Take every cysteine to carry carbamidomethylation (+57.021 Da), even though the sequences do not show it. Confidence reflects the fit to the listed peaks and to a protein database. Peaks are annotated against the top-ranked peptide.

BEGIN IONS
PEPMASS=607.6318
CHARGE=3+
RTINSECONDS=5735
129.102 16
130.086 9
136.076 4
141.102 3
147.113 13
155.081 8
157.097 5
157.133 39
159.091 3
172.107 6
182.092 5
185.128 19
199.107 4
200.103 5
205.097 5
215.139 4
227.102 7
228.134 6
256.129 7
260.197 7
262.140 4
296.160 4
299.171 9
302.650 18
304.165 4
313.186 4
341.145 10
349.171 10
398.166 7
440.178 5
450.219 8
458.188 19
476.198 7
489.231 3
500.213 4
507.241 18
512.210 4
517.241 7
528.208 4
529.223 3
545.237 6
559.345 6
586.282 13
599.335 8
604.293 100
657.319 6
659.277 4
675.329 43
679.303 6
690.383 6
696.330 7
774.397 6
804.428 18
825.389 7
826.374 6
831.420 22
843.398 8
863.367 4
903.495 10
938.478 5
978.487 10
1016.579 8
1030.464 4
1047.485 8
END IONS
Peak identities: 147.113 is y1 | 262.140 is y2 | 349.171 is y3 | 450.219 is y4 | 507.241 is y5 | 604.293 is y6 | 302.650 is y6(2+) | 675.329 is y7 | 774.397 is y8 | 831.420 is y9 | 978.487 is y10 | 185.128 is b2 | 299.171 is b3 | 696.330 is b7 | 843.398 is b8 | 1047.485 is b10 | 129.102 is y1-H2O | 130.086 is y1-NH3 | 489.231 is y5-H2O | 586.282 is y6-H2O | 657.319 is y7-H2O | 679.303 is b7-NH3 | 825.389 is b8-H2O | 826.374 is b8-NH3 | 1030.464 is b10-NH3 | 157.133 is a2 | 155.081 is int(PG) | 157.097 is int(GV) | 199.107 is int(PE-CO) | 205.097 is int(GF) | 227.102 is int(PE) | 228.134 is int(IN) | 256.129 is int(PGT) | 304.165 is int(FGV) | 341.145 is int(NPE) | 398.166 is int(PENG) | 458.188 is int(PGTSD) | 545.237 is int(PENGF)
Sequences that fit:
1. AINPENGFFGVAPGTSDK (confidence 99%)
Precursor error: -0.3 ppm; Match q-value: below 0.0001; Residues whose order the peaks leave open: A1-I2, P4-G7
Further peaks fit a co-eluting peptide: QALVNMGEILK (2+), giving 200.103 is b2 | 260.197 is y2 | 313.186 is b3 | 559.345 is y5 | 690.383 is y6 | 804.428 is y7 | 903.495 is y8 | 1016.579 is y9

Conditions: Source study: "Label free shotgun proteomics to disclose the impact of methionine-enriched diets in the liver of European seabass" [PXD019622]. The sample analysed here came from Dicentrarchus labrax. Conditions of this sample: material: liver; time: 85 days of feeding. Protein digestion was performed with trypsin. These spectra were measured on Q Exactive.